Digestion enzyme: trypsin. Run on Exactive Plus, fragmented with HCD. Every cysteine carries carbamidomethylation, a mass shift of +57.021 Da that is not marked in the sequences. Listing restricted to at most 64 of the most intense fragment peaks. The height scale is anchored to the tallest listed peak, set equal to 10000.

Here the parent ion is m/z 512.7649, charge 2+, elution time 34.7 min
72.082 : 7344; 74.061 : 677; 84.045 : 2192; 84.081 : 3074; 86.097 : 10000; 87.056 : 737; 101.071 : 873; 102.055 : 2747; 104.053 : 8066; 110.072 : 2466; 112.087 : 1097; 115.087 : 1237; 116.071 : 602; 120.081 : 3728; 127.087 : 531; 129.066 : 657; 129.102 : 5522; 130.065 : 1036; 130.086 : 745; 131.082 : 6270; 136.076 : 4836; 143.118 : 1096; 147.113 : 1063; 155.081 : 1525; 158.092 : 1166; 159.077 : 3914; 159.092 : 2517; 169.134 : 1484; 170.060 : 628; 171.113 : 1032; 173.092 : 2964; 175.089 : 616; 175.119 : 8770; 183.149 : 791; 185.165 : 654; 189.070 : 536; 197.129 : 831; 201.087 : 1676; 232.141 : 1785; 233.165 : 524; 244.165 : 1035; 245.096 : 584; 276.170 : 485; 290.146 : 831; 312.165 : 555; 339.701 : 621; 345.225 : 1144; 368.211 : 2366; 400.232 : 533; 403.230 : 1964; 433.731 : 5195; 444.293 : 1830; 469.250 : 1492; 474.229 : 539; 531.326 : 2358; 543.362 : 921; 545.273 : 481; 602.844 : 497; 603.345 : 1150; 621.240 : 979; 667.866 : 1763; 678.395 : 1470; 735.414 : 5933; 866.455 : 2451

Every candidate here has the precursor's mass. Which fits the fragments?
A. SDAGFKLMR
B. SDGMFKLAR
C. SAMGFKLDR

SAMGFKLDR, choice C. Match counts for b and y ions: 2 for A, 2 for B and 12 for C.

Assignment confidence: secure, 99%
Identified fragments: 175.119 = y1 +R, 290.146 = y2 +D, 403.230 = y3 +L, 531.326 = y4 +K, 678.395 = y5 +F, 339.701 = y5^2+, 735.414 = y6 +G, 368.211 = y6^2+, 866.455 = y7 +M, 433.731 = y7^2+, 469.250 = y8^2+ +A, 159.077 = b2 +SA, 158.092 = y1-NH3, 131.082 = a2, 189.070 = internal-MG, 276.170 = internal-FK, 84.081 = K-NH3 immonium, 86.097 = L/I immonium, 104.053 = M immonium, 112.087 = R-NH3 immonium, 120.081 = F immonium